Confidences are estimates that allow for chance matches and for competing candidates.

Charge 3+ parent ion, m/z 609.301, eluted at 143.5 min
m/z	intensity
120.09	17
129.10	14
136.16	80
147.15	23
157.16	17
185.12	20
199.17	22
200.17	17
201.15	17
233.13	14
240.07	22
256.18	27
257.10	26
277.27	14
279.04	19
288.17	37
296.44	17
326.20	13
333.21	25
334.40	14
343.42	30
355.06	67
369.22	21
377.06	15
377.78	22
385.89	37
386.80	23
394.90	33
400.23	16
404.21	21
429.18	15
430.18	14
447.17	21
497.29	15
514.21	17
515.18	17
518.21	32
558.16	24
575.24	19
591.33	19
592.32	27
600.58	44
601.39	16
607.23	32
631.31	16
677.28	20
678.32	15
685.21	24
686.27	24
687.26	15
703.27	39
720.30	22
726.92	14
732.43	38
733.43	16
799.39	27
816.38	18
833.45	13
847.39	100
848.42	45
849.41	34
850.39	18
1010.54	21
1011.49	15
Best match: QQW[Trp->Kynurenin]QQLYDTLNAWK - good
Mods: oxidation to kynurenine on W3
Molecular formula: C83H120N22O25
Theoretical neutral mass: 1824.8795 Da
Backbone bonds with an ion: 11 of 13
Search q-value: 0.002
Taxon: Mus musculus
Observed mass: 1824.881 Da
Residues the ladder does not order: Q1-W3
Identified fragments:
120.09	17	none
129.10	14	y1-H2O or b2²⁺
136.16	80	Y immonium
147.15	23	y1
157.16	17	none
185.12	20	none
199.17	22	none
200.17	17	none
201.15	17	none
233.13	14	none
240.07	22	b2-NH3
256.18	27	none
257.10	26	none
277.27	14	none
279.04	19	none
288.17	37	b4²⁺
296.44	17	none
326.20	13	none
333.21	25	y2
334.40	14	none
343.42	30	none
355.06	67	none
369.22	21	none
377.06	15	none
377.78	22	none
385.89	37	none
386.80	23	none
394.90	33	none
400.23	16	none
404.21	21	y3
429.18	15	b3-H2O
430.18	14	none
447.17	21	b3
497.29	15	none
514.21	17	none
515.18	17	none
518.21	32	y4
558.16	24	none
575.24	19	b4
591.33	19	none
592.32	27	none
600.58	44	none
601.39	16	none
607.23	32	none
631.31	16	y5
677.28	20	none
678.32	15	none
685.21	24	none
686.27	24	none
687.26	15	none
703.27	39	b5
720.30	22	none
726.92	14	none
732.43	38	y6
733.43	16	y6+i
799.39	27	b6-NH3
816.38	18	b6
833.45	13	none
847.39	100	y7
848.42	45	y7+i
849.41	34	none
850.39	18	none
1010.54	21	y8
1011.49	15	y8+i

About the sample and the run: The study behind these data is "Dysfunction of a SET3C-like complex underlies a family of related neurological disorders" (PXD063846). Species: Mus musculus. The digestion used trypsin. Tandem mass spectra were obtained by HCD. Low-resolution MS/MS; allow 0.5 m/z on fragment masses.